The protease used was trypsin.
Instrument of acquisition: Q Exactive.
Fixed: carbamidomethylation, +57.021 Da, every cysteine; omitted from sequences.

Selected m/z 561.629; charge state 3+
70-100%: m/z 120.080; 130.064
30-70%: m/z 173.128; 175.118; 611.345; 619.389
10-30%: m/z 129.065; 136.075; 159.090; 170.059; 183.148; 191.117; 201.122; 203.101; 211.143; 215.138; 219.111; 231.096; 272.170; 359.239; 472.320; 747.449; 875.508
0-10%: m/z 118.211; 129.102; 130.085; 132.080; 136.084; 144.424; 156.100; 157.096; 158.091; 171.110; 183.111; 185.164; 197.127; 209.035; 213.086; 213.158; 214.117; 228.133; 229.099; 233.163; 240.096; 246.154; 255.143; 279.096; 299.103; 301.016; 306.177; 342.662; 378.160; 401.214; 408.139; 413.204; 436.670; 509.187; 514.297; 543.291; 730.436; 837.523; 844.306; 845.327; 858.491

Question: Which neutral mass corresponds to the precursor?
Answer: 1681.865 Da; that is (m/z − 1.00728) times 3.

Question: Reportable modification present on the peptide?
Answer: None.

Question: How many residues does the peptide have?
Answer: Length: 14 residues.

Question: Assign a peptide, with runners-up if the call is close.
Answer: SLTEYDVQQFILAR
Confidence in the match: firm
Lower-ranked matches: none close

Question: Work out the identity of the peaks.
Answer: F immonium 120.080; a2 173.128; y1 175.118; y5 619.389; y4 472.320; internal TE 231.096; Y immonium 136.075; y3 359.239; y6 747.449; b2 201.122; internal TE-CO 203.101; y7 875.508; internal LT 215.138; y2 246.154; internal YD 279.096; internal TEYD 509.187; y1-NH3 158.091; y7-NH3 858.491; internal LT-H2O 197.127; internal VQ 228.133; b2-H2O 183.111; internal EYD 408.139; b4-H2O 413.204; internal TE-H2O 213.086

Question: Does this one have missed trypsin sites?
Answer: None present.